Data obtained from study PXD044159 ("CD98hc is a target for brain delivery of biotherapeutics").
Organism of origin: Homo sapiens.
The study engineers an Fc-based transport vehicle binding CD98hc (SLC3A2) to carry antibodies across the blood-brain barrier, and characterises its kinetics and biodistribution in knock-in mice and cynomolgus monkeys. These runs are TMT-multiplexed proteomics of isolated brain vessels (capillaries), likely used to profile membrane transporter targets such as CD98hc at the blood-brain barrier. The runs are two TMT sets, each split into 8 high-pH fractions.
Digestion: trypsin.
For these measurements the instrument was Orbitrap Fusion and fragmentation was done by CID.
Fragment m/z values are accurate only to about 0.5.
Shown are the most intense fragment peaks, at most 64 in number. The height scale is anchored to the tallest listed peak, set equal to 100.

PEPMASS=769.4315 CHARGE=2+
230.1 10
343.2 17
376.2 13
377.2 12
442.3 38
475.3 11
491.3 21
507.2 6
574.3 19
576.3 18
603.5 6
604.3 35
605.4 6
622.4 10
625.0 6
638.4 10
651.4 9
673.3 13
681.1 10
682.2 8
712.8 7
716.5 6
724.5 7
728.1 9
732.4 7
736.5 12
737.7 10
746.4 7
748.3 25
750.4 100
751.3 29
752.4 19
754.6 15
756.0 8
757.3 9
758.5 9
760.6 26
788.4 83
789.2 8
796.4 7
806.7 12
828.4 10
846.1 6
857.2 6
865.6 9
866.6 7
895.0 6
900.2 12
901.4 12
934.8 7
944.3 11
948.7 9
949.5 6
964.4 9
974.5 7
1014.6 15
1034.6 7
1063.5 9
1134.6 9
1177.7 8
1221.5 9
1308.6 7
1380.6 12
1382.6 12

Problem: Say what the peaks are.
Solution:
y2-H2O	343.2
a2	376.2
b3	475.3
y3-NH3	507.2
b4	574.3
b5	673.3
y5-H2O	732.4
y5	750.4
y5 isotope	751.3
precursor-H2O++	760.6
b6	788.4
b6 isotope	789.2
y7	964.4
b8	1014.6
y8	1063.5
y9	1134.6
b9	1177.7
y10	1221.5

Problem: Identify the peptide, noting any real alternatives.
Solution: {"[TMT6plex]-SSAVVDLLYWR": "firm"}

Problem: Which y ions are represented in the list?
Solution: y5, y7, y8, y9 and y10.

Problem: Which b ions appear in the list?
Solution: b3, b4, b5, b6, b8 and b9.